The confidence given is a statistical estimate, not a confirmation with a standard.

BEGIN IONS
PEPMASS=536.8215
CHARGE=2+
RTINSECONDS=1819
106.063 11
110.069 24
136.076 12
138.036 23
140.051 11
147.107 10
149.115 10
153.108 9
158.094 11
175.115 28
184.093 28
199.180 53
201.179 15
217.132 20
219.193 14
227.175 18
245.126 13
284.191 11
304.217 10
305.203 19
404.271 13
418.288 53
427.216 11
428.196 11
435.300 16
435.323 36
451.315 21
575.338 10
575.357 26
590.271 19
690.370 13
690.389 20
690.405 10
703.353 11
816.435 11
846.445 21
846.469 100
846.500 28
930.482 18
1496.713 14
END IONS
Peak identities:
| m/z | ion |
|---|---|
| 575.357 | y5 |
| 690.370 | y6 |
| 846.469 | y8 |
| 227.175 | b2 |
| 158.094 | y1-NH3 |
| 245.126 | y2-NH3 |
| 199.180 | a2 |
First choice: IIGVDILSSR
Confidence: likely, 75%
Other candidates: none of these (long shot, 25%)
Observed mass: 1071.628 Da

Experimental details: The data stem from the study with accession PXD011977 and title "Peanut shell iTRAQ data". Derived from Arachis hypogaea. iTRAQ-labelled peptides pooled, fractionated by high-pH (pH 9.8) reversed-phase HPLC on a Prominence system, fractions analysed on a TripleTOF 5600. Conditions of this sample: run type: fraction series; material: shell; extract: high-pH reversed-phase peptide fraction; itraq channels: mixed treatment conditions. Peptides were produced with trypsin as the protease. The instrument used was TripleTOF 5600.